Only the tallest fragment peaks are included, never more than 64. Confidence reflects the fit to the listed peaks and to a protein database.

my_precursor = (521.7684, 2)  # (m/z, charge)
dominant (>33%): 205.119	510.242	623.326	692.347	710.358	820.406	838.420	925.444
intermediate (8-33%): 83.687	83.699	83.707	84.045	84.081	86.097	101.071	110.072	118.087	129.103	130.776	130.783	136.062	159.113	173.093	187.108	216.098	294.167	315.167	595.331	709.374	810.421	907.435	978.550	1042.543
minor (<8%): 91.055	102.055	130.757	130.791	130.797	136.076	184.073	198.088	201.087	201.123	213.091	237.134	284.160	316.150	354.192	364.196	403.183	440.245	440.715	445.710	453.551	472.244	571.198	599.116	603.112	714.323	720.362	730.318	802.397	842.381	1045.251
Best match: RHTDISQSV [99%]
Chemical formula: C42H71N15O16
Monoisotopic mass: 1041.5203 Da
Mass error: +1.8 ppm
Matched intensity: 66%
Backbone bonds with an ion: 6 of 8
Protein match: Anaphase-promoting complex subunit 4 (ANAPC4, Q9UJX5)
Observed mass: 1041.522 Da
Peak labels:
510.242 → b4
838.420 → b7
692.347 → b6-H2O
623.326 → b5
710.358 → b6
205.119 → y2
820.406 → b7-H2O
925.444 → b8
86.097 → imm L/I
101.071 → imm Q
907.435 → b8-H2O
216.098 → internal-SQ
118.087 → y1
810.421 → a7
84.045 → imm Q-NH3
595.331 → a5
294.167 → b2
110.072 → imm H
187.108 → y2-H2O
315.167 → y3-H2O
403.183 → y4-NH3
198.088 → internal-SQ-H2O
316.150 → y3-NH3
201.123 → internal-IS

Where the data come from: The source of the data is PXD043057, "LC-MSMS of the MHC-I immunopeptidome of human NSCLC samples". Sample: Homo sapiens. Measurement was carried out with no protease digestion. Instrument used: orbitrap.